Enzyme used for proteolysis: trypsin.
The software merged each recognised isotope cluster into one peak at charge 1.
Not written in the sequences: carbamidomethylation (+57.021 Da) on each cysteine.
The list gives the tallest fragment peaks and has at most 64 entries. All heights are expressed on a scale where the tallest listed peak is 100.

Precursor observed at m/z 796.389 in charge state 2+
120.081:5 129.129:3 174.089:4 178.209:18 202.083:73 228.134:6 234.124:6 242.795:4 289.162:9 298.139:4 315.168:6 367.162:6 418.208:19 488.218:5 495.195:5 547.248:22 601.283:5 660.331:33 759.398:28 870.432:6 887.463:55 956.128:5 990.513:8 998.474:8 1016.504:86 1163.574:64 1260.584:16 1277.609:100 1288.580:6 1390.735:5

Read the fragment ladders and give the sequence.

A precursor at m/z 796.389 with charge 2+ means a neutral mass of 1590.763 Da.

y ladder, read from the C-terminal end, beginning with water plus a proton (19.018):
y2 289.162: +270.144 = perhaps N + R (order unknown)
y3 418.208: +129.046 = E
y4 547.248: +129.040 = E
y5 660.331: +113.083 = L/I
y6 759.398: +99.067 = V
y7 887.463: +128.065 = Q
y8 1016.504: +129.041 = E
y9 1163.574: +147.070 = F
y10 1277.609: +114.035 = N
From: last y ion; to: whole peptide (MH+); difference: 314.16 = perhaps K + W (order unknown)

We read the b series from the N-terminus, starting from a proton (1.007):
b2 202.083: +201.076 = perhaps N + S (order unknown)
b3 315.168: +113.085 = L/I

That gives [201.076 Da]LNFEQVLEE[270.144 Da]; these steps do not settle the rest. Leu and Ile weigh the same, so both are written L.

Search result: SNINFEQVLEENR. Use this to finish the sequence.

The gap of 201.076 is SN, calculated 201.075.
The gap of 270.144 is NR, calculated 270.144.
Whole peptide: calculated 1590.764 Da, measured 1590.763.

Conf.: 99%
Peak annotations:
289.162: y2
418.208: y3
547.248: y4
660.331: y5
759.398: y6
887.463: y7
1016.504: y8
1163.574: y9
1277.609: y10
202.083: b2
315.168: b3
870.432: y7-NH3
998.474: y8-H2O
1260.584: y10-NH3
298.139: b3-NH3
174.089: a2
228.134: int NI
120.081: F immonium